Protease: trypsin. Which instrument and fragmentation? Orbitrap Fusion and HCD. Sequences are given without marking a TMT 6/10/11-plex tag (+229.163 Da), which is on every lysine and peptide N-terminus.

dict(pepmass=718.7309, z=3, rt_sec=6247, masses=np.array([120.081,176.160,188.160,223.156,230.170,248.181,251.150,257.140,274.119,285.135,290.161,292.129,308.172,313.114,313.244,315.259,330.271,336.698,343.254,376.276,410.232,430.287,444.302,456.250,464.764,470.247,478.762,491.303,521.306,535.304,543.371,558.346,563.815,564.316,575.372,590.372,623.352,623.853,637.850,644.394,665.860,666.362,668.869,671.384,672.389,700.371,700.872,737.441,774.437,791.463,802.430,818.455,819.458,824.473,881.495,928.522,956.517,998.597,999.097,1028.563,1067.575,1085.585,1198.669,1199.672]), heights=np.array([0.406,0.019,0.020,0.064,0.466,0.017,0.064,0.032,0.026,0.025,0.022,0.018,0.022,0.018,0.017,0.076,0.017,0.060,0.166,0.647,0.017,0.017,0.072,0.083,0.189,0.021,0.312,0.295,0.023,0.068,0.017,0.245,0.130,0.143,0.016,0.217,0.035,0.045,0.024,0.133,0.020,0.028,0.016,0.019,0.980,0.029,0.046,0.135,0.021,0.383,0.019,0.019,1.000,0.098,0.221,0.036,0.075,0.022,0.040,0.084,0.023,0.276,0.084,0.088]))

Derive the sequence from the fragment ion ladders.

For precursor m/z 718.7309 and charge 3+: neutral mass 2153.171 Da.

y series (read from the C-terminus; start 19.018, water plus a proton):
y1 376.276: +357.258 = K(+229.16)
y2 491.303: +115.027 = D
y3 590.372: +99.069 = V
y4 737.441: +147.069 = F
y5 824.473: +87.032 = S
y6 881.495: +57.022 = G
y7 1028.563: +147.068 = F
y8 1085.585: +57.022 = G
y9 1198.669: +113.084 = L/I
Delta mass, final y ion to intact peptide (MH+): 955.51 = an unread stretch

Starting from a proton (1.007), the b series reads from the N-terminus:
b1 343.254: +342.247 = L/I with the terminal +229.16
b2 444.302: +101.048 = T
b3 558.346: +114.044 = N
b4 672.389: +114.043 = N
b5 819.458: +147.069 = F
b6 956.517: +137.059 = H

Matched to ITNNFHLGFGSFVDK, 2153.168 Da calc. Note that the steps do not separate L from I.

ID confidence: confident
Fragment annotation: 819.458 (b5) | 672.389 (b4) | 376.276 (y1) | 230.170 (cleaved tag) | 120.081 (Imm-F) | 791.463 (a5) | 478.762 (b6++) | 491.303 (y2) | 1085.585 (y8) | 558.346 (b3) | 881.495 (y6) | 590.372 (y3) | 343.254 (b1) | 564.316 (b8++ isotope) | 737.441 (y4) | 644.394 (a4) | 563.815 (b8++) | 824.473 (y5) | 1199.672 (y9 isotope) | 1028.563 (y7) | 1198.669 (y9) | 315.259 (a1) | 956.517 (b6) | 444.302 (b2) | 535.304 (b7++) | 223.156 (HL-CO internal) | 251.150 (HL internal) | 700.872 (b11-H2O++ isotope) | 928.522 (a6) | 257.140 (FH-CO internal) | 700.371 (b11-H2O++) | 666.362 (b10++ isotope) | 274.119 (FGS-H2O internal) | 285.135 (FH internal) | 1067.575 (y8-H2O) | 308.172 (HLG internal) | 470.247 (b6-NH3++) | 665.860 (b10++) | 802.430 (b5-NH3) | 292.129 (FGS internal)